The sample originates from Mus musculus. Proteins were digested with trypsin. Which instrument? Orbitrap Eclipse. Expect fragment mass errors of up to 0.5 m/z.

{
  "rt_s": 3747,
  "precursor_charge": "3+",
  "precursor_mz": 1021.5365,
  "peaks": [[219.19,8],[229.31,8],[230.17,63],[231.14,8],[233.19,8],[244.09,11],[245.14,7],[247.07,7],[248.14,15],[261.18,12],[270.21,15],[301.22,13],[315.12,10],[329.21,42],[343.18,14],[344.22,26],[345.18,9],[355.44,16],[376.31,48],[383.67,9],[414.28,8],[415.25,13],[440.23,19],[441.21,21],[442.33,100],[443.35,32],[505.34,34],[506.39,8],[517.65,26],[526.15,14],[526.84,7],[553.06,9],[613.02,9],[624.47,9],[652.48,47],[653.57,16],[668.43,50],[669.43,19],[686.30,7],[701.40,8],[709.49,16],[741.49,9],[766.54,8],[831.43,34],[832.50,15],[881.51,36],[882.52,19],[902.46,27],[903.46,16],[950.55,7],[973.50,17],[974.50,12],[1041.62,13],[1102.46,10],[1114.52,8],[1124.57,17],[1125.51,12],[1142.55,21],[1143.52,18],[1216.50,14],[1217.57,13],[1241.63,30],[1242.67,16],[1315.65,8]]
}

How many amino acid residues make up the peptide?
The peptide is 23 residues long.

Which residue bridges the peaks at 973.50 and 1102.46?
Here the gap is 128.96, a match for glutamate (E) with its residue mass of 129.04.

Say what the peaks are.
| m/z | ion |
|---|---|
| 376.31 | y1 +K[+229.1629] |
| 505.34 | y2 +E |
| 668.43 | y3 +Y |
| 831.43 | y4 +Y |
| 902.46 | y5 +A |
| 973.50 | y6 +A |
| 1102.46 | y7 +E |
| 1216.50 | y8 +N |
| 1315.65 | y9 +V |
| 329.21 | b1 +[+229.1629]-V |
| 442.33 | b2 +I |
| 652.48 | b4 +PL |
| 709.49 | b5 +G |
| 766.54 | b6 +G |
| 881.51 | b7 +D |
| 1041.62 | b8 +C[+57.0215] |
| 1142.55 | b9 +T |
| 1241.63 | b10 +V |
| 1124.57 | b9-H2O |
| 301.22 | a1 |
| 414.28 | a2 |
| 624.47 | a4 |
| 443.35 | b2 M+1 |
| 506.39 | y2 M+1 |
| 653.57 | b4 M+1 |
| 669.43 | y3 M+1 |
| 832.50 | y4 M+1 |
| 882.52 | b7 M+1 |
| 903.46 | y5 M+1 |
| 974.50 | y6 M+1 |
| 1125.51 | b9-H2O M+1 |
| 1143.52 | b9 M+1 |
| 1217.57 | y8 M+1 |
| 1242.67 | b10 M+1 |

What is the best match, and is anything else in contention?
[+229.1629]-VIPLGGDC[+57.0215]TVYPVFVNEAAYYEK[+229.1629], probability 99%